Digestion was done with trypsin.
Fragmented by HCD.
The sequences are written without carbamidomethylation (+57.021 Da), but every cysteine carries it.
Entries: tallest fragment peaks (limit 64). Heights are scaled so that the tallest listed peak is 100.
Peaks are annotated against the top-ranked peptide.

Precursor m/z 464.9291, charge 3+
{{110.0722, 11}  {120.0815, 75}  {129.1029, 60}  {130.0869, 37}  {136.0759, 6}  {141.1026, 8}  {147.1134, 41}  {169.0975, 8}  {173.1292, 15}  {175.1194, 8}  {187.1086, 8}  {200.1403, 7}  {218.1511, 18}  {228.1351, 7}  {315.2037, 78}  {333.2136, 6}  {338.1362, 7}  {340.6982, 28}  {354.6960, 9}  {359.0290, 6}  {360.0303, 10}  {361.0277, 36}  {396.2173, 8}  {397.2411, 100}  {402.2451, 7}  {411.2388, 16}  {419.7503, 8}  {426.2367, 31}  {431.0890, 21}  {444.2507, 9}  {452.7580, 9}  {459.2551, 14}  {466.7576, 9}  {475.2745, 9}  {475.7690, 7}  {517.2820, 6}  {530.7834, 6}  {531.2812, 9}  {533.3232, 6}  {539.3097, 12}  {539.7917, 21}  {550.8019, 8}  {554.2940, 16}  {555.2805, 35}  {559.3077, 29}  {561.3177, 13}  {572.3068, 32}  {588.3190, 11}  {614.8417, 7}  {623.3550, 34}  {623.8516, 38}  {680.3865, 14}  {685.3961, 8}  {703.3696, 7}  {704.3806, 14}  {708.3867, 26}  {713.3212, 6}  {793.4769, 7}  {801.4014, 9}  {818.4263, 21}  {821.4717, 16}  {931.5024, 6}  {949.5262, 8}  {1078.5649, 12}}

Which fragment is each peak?
147.1134 → y1 +K
218.1511 → y2 +A
315.2037 → y3 +P
444.2507 → y4 +E
572.3068 → y5 +Q
685.3961 → y6 +I
559.3077 → y9(2+) +REF
623.3550 → y10(2+) +K
561.3177 → b4
708.3867 → b5 +F
354.6960 → b5(2+)
821.4717 → b6 +I
411.2388 → b6(2+)
949.5262 → b7 +Q
475.2745 → b7(2+)
1078.5649 → b8 +E
539.7917 → b8(2+)
588.3190 → b9(2+) +P
129.1029 → y1-18
130.0869 → y1-17
200.1403 → y2-18
426.2367 → y4-18
554.2940 → y5-18
555.2805 → y5-17
614.8417 → y10-17(2+)
466.7576 → b7-17(2+)
530.7834 → b8-18(2+)
531.2812 → b8-17(2+)
533.3232 → a4
793.4769 → a6
459.2551 → prec-17(3+)
141.1026 → int(PA-28)
169.0975 → int(PA)
120.0815 → Imm-F
623.8516 → y10(2+) iso1

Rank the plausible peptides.
FKREFIQEPAK
Confidence in the match: firm, 99%